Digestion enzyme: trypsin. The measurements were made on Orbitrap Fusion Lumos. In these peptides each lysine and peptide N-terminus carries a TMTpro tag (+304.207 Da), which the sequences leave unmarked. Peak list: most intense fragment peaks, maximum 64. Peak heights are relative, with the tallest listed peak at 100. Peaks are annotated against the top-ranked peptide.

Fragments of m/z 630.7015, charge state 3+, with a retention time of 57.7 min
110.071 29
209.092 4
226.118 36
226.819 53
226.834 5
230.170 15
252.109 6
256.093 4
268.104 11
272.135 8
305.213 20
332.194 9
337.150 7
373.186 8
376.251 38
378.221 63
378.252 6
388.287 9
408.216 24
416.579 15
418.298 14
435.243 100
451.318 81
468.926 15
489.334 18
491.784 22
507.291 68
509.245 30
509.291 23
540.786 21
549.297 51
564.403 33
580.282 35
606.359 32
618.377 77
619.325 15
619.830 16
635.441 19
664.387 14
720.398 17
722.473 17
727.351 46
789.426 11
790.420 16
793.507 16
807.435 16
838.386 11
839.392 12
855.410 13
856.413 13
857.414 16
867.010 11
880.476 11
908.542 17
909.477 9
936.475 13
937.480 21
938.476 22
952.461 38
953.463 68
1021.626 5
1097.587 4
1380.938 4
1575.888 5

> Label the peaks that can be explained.
451.32: y1, 564.40: y2, 635.44: y3, 722.47: y4, 793.51: y5, 908.54: y6, 1021.63: y7, 418.30: b1, 489.33: b2, 618.38: b3, 378.22: b4(2+), 435.24: b5(2+), 491.78: b6(2+), 1097.59: b7, 549.30: b7(2+), 720.40: b11(2+), 540.79: b7-NH3(2+), 619.33: b9-H2O(2+), 252.11: internal-HN, 110.07: Imm-H, 305.21: whole tag, 619.83: b9-H2O(2+) isotope

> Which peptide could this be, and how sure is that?
* LAEHNLDASAIK - 99%

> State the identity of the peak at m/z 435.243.
The ion at m/z 435.243 is b5(2+), corresponding to the first 5 residues (LAEHN), charge 2+.

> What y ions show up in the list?
y1, y2, y3, y4, y5, y6 and y7.